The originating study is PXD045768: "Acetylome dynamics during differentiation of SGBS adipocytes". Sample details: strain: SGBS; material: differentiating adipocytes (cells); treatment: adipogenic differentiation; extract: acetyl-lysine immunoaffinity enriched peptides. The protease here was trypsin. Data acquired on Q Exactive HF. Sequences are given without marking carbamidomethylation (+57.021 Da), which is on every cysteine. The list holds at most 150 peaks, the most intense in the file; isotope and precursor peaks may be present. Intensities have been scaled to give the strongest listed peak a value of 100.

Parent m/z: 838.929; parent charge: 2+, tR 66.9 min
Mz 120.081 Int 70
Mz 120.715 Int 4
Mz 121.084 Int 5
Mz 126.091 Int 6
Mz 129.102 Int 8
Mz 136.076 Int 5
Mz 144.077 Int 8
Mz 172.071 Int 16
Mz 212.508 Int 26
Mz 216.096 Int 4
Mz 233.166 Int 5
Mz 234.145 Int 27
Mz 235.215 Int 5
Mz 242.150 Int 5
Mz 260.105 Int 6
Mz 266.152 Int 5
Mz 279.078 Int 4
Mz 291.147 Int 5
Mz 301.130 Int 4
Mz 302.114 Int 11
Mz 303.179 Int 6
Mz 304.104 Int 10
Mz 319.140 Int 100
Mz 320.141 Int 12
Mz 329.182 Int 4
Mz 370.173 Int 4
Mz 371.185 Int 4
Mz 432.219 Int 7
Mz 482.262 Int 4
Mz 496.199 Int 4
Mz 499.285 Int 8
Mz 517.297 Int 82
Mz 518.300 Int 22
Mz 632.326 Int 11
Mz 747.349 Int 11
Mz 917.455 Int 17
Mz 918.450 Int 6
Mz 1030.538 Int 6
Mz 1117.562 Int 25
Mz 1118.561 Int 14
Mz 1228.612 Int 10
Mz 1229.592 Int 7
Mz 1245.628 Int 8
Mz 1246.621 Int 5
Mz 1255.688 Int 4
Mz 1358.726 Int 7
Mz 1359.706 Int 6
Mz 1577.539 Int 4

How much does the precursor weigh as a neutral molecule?
1675.843 Da [(m/z − 1.00728) × 2].

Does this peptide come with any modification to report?
Yes, the peptide is modified: acetylation on K8.

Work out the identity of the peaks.
y2 +SK: 234.145
y5 +PSV: 517.297
y6 +D: 632.326
y7 +D: 747.349
y8 +K[Acetyl]: 917.455
y9 +L: 1030.538
y10 +S: 1117.562
y11 +Q: 1245.628
y12 +I: 1358.726
b2 +NG: 172.071
b3 +F: 319.140
b4 +I: 432.219
y1-H2O: 129.102
y5-H2O: 499.285
y11-NH3: 1228.612
b3-H2O: 301.130
b3-NH3: 302.114
a2: 144.077
a3: 291.147
QS internal: 216.096
IQ internal: 242.150
IQS internal: 329.182
imm(F): 120.081
imm(K(ac)-NH3): 126.091
imm(F) iso1: 121.084
b3 iso1: 320.141
y5 iso1: 518.300
y10 iso1: 1118.561
y11 iso1: 1246.621

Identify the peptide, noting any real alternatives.
NGFIQSLK[Acetyl]DDPSVSK (confidence 0.99)

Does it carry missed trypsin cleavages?
Missed cleavages: none.